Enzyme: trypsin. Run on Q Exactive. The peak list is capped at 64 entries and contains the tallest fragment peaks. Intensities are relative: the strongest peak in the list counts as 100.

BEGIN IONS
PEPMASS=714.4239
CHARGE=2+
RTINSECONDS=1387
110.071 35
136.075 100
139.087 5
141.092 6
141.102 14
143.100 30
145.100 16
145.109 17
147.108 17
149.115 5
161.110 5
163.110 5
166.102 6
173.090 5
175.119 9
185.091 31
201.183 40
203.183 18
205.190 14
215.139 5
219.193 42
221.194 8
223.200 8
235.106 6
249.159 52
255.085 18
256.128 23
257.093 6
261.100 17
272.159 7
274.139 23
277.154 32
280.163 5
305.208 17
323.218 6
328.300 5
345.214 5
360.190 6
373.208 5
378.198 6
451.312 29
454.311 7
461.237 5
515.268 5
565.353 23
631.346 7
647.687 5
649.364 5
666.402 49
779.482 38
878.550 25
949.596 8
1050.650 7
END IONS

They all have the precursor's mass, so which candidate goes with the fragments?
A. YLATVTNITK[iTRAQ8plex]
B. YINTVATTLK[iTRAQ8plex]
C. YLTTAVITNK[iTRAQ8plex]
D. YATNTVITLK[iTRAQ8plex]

Selected: C, YLTTAVITNK[iTRAQ8plex].

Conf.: 99%
Matched peaks: 136.075: immonium Y; 173.090: internal TA; 249.159: a(2); 256.128: internal TTA-18; 272.159: internal TAV; 274.139: internal TTA; 277.154: b(2); 305.208: tag ion; 360.190: b(3)-18; 378.198: b(3); 451.312: y(1); 461.237: b(4)-18; 565.353: y(2); 631.346: b(6)-18; 649.364: b(6); 666.402: y(3); 779.482: y(4); 878.550: y(5); 949.596: y(6); 1050.650: y(7)